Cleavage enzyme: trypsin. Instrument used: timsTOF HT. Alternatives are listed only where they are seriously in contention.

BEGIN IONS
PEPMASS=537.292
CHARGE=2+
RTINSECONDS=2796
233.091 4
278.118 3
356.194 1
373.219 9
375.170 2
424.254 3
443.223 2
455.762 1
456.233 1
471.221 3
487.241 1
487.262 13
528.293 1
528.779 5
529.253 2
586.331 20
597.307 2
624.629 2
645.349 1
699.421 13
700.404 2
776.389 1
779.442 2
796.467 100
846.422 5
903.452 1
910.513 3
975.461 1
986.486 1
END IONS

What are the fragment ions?
373.219 y3 | 487.262 y4 | 586.331 y5 | 699.421 y6 | 796.467 y7 | 910.513 y8 | 455.762 y8 2+ | 278.118 b2 | 375.170 b3 | 356.194 y3-NH3 | 779.442 y7-NH3 | 471.221 b4-NH3 | 528.293 precursor-H2O 2+ | 528.779 precursor-NH3 2+ | 424.254 int. NPLV

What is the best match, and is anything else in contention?
YNPLVNPTR [0.99]

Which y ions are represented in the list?
y3, y4, y5, y6, y7 and y8.

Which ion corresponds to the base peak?
The annotation at m/z 796.467 is y7, which stands for the last 7 residues (PLVNPTR), charge 1+.

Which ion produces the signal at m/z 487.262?
m/z 487.262 is assigned as y4, that is, the last 4 residues (NPTR), charge 1+.